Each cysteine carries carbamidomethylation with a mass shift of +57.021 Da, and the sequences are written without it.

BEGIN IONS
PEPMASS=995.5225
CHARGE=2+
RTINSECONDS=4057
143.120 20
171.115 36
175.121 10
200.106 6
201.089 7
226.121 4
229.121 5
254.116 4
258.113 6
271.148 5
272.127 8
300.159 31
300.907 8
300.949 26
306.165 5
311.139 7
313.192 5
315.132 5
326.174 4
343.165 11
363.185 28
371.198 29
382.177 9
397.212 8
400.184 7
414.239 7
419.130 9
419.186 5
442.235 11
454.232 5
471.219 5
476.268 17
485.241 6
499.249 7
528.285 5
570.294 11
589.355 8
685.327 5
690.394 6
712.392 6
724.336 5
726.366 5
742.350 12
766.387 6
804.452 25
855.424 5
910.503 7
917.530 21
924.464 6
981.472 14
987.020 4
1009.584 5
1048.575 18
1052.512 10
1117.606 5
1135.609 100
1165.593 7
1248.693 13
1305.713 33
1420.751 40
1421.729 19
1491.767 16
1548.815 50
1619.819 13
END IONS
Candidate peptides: {"AVEAAGADGISMINTLLGMR": "99%"}
Elemental formula: C83H144N24O28S2; Calculated monoisotopic mass: 1989.0023 Da; Error: +14.1 ppm; Protein match: Dihydroorotate dehydrogenase (pyrD, A0AAW8R7L3); Position in protein: 179-198; Species: Carnobacterium divergens; Residues the ladder does not order: A1-V2
Peak identities: 175.121: y1, 306.165: y2, 363.185: y3, 476.268: y4, 589.355: y5, 690.394: y6, 804.452: y7, 917.530: y8, 1048.575: y9, 1135.609: y10, 1248.693: y11, 1305.713: y12, 1420.751: y13, 1491.767: y14, 1548.815: y15, 1619.819: y16, 171.115: b2, 300.159: b3, 371.198: b4, 442.235: b5, 499.249: b6, 570.294: b7, 685.327: b8, 742.350: b9, 855.424: b10, 1117.606: y10-H2O, 766.387: y15-NH3++, 724.336: b9-H2O, 924.464: b11-H2O, 143.120: a2, 414.239: a5, 987.020: precursor-NH3++, 200.106: internal AAG, 201.089: internal EA, 229.121: internal VE, 254.116: internal EAA-H2O, 272.127: internal EAA, 315.132: internal AGAD

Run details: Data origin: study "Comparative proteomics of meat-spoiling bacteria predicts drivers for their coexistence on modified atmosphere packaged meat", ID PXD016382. Conditions of this sample: material: bacterial cells; medium: meat simulation medium; time: exponential growth phase. Digestion: trypsin. Fragmentation: HCD; instrument: Q Exactive HF-X.